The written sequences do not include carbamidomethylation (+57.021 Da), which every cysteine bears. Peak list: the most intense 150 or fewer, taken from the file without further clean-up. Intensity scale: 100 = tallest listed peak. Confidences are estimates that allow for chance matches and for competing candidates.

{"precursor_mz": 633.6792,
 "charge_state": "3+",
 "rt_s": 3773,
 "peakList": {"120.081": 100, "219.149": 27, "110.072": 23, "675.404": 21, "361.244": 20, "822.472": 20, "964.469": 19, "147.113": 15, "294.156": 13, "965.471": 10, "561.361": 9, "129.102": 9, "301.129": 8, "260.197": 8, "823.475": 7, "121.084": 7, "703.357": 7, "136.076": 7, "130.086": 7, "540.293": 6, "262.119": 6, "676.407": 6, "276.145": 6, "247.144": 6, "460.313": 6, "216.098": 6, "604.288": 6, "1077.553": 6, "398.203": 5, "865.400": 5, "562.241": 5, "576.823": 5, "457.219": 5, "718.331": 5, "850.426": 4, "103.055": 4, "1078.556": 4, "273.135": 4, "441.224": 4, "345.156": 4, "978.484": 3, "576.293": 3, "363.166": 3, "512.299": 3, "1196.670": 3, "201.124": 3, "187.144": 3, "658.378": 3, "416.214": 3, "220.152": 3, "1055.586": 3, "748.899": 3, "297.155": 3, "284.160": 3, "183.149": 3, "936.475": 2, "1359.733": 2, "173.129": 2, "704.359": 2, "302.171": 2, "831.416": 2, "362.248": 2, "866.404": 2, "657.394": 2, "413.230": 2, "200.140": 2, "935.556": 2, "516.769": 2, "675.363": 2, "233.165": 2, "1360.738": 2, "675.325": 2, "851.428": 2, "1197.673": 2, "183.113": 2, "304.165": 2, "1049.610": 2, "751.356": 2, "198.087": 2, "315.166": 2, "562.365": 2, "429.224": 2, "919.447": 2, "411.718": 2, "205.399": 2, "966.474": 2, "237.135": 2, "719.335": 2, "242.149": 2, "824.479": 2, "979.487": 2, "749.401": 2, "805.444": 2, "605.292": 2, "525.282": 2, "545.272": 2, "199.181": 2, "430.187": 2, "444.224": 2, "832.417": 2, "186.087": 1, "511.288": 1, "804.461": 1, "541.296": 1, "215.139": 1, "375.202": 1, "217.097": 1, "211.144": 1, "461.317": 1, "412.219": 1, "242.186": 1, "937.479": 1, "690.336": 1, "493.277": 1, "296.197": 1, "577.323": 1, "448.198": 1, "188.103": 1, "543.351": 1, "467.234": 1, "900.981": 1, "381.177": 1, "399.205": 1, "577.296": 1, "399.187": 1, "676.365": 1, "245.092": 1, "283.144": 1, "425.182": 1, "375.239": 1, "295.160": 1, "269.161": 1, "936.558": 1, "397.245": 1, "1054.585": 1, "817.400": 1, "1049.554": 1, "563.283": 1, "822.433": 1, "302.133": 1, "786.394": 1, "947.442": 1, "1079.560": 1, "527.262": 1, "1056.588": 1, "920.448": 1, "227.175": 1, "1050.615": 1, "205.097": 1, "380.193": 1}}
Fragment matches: 147.11 -> y1+ +K, 260.20 -> y2+ +L, 361.24 -> y3+ +T, 460.31 -> y4+ +V, 561.36 -> y5+ +T, 675.40 -> y6+ +N, 822.47 -> y7+ +F, 935.56 -> y8+ +I, 1196.67 -> y10+ +FN, 1359.73 -> y11+ +Y, 748.90 -> y12++ +H, 247.14 -> b2+ +VF, 304.17 -> b3+ +G, 540.29 -> b5+ +VH, 703.36 -> b6+ +Y, 850.43 -> b7+ +F, 964.47 -> b8+ +N, 1077.55 -> b9+ +I, 129.10 -> y1-H2O+, 130.09 -> y1-NH3+, 242.19 -> y2-H2O+, 543.35 -> y5-H2O+, 657.39 -> y6-H2O+, 658.38 -> y6-NH3+, 804.46 -> y7-H2O+, 805.44 -> y7-NH3+, 947.44 -> b8-NH3+, 219.15 -> a2+, 512.30 -> a5+, 675.36 -> a6+, 822.43 -> a7+, 936.48 -> a8+, 1049.55 -> a9+, 173.13 -> internal-TV-CO, 183.11 -> internal-TV-H2O, 187.14 -> internal-TL-CO, 188.10 -> internal-NT-CO, 198.09 -> internal-NT-H2O, 201.12 -> internal-TV, 205.10 -> internal-FG, 215.14 -> internal-TL, 216.10 -> internal-NT, 237.14 -> internal-VH, 262.12 -> internal-FN, 273.14 -> internal-HY-CO, 284.16 -> internal-TVT-H2O, 294.16 -> internal-GVH, 297.16 -> internal-NTV-H2O, 301.13 -> internal-HY, 302.17 -> internal-TVT, 315.17 -> internal-NTV, 345.16 -> internal-FNT-H2O, 363.17 -> internal-FNT, 375.20 -> internal-FNI, 416.21 -> internal-NTVT, 425.18 -> internal-YFN, 441.22 -> internal-FGVH, 448.20 -> internal-HYF, 457.22 -> internal-GVHY, 562.24 -> internal-HYFN, 110.07 -> imm. H, 120.08 -> imm. F, 136.08 -> imm. Y, 121.08 -> imm. F 13C, 220.15 -> a2+ 13C, 295.16 -> internal-GVH 13C, 302.13 -> internal-HY 13C, 362.25 -> y3+ 13C, 461.32 -> y4+ 13C, 541.30 -> b5+ 13C, 562.37 -> y5+ 13C, 676.37 -> a6+ 13C, 676.41 -> y6+ 13C, 704.36 -> b6+ 13C, 749.40 -> y12++ 13C, 823.48 -> y7+ 13C, 824.48 -> y7+ 13C2, 851.43 -> b7+ 13C, 936.56 -> y8+ 13C, 937.48 -> a8+ 13C, 965.47 -> b8+ 13C, 966.47 -> b8+ 13C2, 1078.56 -> b9+ 13C, 1079.56 -> b9+ 13C2, 1197.67 -> y10+ 13C, 1360.74 -> y11+ 13C
Call: VFGVHYFNIFNTVTLK - 99%
Mods: none
Calculated monoisotopic mass: 1898.0091 Da
Mass error: +3.5 ppm
Protein match: RecQ-like DNA helicase BLM (BLM, P54132)
Location: 1232-1247
Taxon: Homo sapiens
Neutral mass: 1898.016 Da
Stretches of unproven order: V1-F2

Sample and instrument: Sample source (organism): Homo sapiens. Sample details: strain: HEK293; material: cells; method: SILAC labelling; fraction: 14. Proteins were cut into peptides with trypsin. Spectra were acquired by HCD fragmentation.